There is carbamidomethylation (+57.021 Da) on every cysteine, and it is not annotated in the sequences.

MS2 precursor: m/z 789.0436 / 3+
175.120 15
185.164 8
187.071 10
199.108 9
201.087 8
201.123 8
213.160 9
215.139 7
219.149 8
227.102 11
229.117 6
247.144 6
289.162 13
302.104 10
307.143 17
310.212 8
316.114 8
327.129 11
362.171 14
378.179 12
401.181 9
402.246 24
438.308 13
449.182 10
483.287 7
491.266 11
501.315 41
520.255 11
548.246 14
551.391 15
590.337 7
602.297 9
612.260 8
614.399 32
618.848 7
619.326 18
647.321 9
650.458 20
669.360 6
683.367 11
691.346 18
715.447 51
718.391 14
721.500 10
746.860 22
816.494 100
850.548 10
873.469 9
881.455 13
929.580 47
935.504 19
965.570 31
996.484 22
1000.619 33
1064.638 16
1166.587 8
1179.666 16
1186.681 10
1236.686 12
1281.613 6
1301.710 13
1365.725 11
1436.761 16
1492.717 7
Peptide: VFDWVPEPNDGLDYVQLACK
Conf.: 99%
Modifications: only the fixed ones | Molecular formula: C108H157N25O33S | Calculated monoisotopic mass: 2364.1096 Da | Precursor mass error: -0.3 ppm | Share of listed intensity explained: 26% | Cleavages seen: 14 of 19 | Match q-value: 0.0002 | Observed mass: 2364.109 Da
Marked peaks:
219.149: a2
247.144: b2
307.143: y2
327.129: internal PND
362.171: b3
378.179: y3
401.181: internal DWV
449.182: internal FDW
491.266: y4
520.255: a4
548.246: b4
602.297: y5-NH3
612.260: internal PNDGLD
619.326: y5
647.321: b5
718.391: y6
746.860: y13 2+
881.455: y7
996.484: y8
1166.587: y10
1281.613: y11
1492.717: y13

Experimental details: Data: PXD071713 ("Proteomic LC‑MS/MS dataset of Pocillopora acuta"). Derived from Pocillopora acuta. Recorded for this sample: material: whole larvae (pool of 10); time: stage 4 settler. The protease here was trypsin. Which instrument and fragmentation? Q Exactive HF and HCD.